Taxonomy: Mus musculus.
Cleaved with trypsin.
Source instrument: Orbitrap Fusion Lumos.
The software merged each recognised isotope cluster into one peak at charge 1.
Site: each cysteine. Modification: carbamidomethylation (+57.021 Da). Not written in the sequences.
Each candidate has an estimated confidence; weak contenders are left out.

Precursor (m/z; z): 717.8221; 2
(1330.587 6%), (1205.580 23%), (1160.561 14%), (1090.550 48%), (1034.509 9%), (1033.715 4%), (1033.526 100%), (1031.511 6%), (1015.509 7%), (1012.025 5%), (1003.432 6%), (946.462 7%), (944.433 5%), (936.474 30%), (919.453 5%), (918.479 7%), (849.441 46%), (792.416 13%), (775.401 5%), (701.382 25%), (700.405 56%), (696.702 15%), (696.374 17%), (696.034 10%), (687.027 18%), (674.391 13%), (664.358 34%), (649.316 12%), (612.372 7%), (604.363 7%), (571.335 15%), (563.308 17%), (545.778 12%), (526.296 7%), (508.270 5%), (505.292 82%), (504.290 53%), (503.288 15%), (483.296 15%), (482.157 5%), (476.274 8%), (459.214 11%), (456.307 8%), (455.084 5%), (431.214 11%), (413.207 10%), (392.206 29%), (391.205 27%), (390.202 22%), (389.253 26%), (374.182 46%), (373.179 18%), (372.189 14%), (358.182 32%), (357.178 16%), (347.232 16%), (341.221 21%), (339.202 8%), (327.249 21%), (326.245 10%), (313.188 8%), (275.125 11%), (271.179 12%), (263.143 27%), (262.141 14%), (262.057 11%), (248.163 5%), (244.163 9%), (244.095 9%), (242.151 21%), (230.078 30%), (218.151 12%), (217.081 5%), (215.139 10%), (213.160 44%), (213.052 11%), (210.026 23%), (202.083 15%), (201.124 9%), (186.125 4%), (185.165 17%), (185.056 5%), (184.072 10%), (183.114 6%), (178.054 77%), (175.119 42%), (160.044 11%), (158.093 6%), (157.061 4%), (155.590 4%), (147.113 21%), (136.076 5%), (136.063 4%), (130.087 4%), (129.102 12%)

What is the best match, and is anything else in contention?
NDDGPSGQTSESLK
Confidence in the match: firm, 99%

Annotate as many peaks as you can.
147.113 y1, 347.232 y3, 476.274 y4, 563.308 y5, 664.358 y6, 792.416 y7, 849.441 y8, 936.474 y9, 1033.526 y10, 1090.550 y11, 545.778 y11^2, 1205.580 y12, 230.078 b2, 129.102 y1-18, 130.087 y1-17, 919.453 y9-17, 1015.509 y10-18, 213.052 b2-17, 482.157 b5-17, 202.083 a2

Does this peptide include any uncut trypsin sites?
No, none.